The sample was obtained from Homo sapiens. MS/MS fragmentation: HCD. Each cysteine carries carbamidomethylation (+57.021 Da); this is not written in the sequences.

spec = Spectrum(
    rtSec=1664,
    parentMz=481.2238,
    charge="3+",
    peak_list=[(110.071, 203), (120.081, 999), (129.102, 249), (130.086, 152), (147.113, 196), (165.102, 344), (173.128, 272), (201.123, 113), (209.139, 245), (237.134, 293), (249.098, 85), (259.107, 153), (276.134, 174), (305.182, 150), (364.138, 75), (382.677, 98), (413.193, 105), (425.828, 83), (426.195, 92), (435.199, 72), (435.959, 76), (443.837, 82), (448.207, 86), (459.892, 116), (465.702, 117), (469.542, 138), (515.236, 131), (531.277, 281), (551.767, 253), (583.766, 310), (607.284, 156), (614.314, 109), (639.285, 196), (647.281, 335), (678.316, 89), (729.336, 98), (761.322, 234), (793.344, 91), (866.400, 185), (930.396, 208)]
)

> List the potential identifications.
FQHVHDM(ox)PESAK [very strong]

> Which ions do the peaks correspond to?
imm(H) = 110.071, imm(F) = 120.081, y1-H2O = 129.102, y1-NH3 = 130.086, y1 = 147.113, y2-NH3 = 201.123, int(HV-CO) = 209.139, int(HV) = 237.134, b2-NH3 = 259.107, b2 = 276.134, y3 = 305.182, b6 2+ = 382.677, b3 = 413.193, precursor-CH4SO 3+ = 459.892, y8 2+ = 465.702, y9 2+ = 515.236, y5 = 531.277, y10-CH4SO 2+ = 551.767, y10 2+ = 583.766, y6-CH4SO = 614.314, y11-NH3 2+ = 639.285, y6 = 678.316, y7-CH4SO = 729.336, y7 = 793.344, y8-CH4SO = 866.400, y8 = 930.396

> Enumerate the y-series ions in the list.
y1, y3, y5, y6, y7, y8, y9 and y10.